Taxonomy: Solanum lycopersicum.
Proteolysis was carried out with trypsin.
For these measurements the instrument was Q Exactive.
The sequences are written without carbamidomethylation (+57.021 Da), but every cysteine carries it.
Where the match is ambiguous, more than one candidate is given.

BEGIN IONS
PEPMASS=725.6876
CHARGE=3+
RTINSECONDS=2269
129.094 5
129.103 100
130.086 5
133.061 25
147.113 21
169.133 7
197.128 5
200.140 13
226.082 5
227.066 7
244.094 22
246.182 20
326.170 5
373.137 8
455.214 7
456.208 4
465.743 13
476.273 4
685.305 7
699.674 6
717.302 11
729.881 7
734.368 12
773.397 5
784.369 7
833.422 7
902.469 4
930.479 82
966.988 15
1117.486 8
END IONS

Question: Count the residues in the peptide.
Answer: Its length is 19 residues.

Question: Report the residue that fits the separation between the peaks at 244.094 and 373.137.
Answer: The gap amounts to 129.043; the matching residue is glutamate (E) at residue mass 129.043.

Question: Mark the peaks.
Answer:
* 147.113 = y1 +K
* 246.182 = y2 +V
* 476.273 = y4 +TE
* 833.422 = y7 +VEE
* 930.479 = y8 +P
* 465.743 = y8++
* 729.881 = y13++
* 773.397 = y14++ +S
* 244.094 = b2 +DQ
* 373.137 = b3 +E
* 717.302 = b6 +EKS
* 1117.486 = b10
* 129.103 = y1-H2O
* 130.086 = y1-NH3
* 226.082 = b2-H2O
* 227.066 = b2-NH3
* 169.133 = int PV-CO
* 197.128 = int PV
* 200.140 = int AK
* 326.170 = int PVE
* 455.214 = int PVEE
* 685.305 = int PVEETE

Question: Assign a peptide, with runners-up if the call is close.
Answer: DQEEKSPMTAKPVEETEVK
Reliability: firm, 99%
Alternatives: n/a